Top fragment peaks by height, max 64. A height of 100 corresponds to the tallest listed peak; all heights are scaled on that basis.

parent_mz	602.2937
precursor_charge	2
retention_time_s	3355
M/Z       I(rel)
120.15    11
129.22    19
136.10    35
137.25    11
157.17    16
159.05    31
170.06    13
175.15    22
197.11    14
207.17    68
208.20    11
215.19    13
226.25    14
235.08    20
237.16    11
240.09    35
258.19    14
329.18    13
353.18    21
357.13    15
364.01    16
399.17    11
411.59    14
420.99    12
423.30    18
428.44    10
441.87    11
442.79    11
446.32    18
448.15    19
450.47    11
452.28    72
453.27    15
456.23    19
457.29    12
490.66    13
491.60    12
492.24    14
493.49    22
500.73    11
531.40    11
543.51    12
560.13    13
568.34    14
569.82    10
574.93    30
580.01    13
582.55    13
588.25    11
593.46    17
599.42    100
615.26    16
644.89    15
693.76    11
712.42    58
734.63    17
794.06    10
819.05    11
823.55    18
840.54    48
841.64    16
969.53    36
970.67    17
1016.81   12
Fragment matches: {"175.15": "y1 +R", "452.28": "y4 +GGY", "599.42": "y5 +F", "712.42": "y6 +I", "840.54": "y7 +Q", "420.99": "y7++", "969.53": "y8 +E", "235.08": "b2 +AY", "492.24": "b4 +EQ", "157.17": "y1-H2O", "207.17": "a2", "593.46": "parent-H2O++", "120.15": "immonium F", "136.10": "immonium Y", "453.27": "y4 isotope", "841.64": "y7 isotope", "970.67": "y8 isotope"}
Assignment: AYEQIFGGYR
Certainty: 99%
Mods: none; Chemical formula: C56H78N14O16; Explained intensity: 45%; Protein's organism: Methylorubrum extorquens; Precursor neutral mass: 1202.573 Da

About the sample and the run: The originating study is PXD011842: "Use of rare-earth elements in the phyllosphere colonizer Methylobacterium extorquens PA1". Sample origin: Methylorubrum extorquens PA1. Recorded for this sample: strain: PA1; material: bacterial cells. Protein cleavage by trypsin. Setup: Orbitrap Fusion, HCD. Fragment tolerance: 0.5 m/z.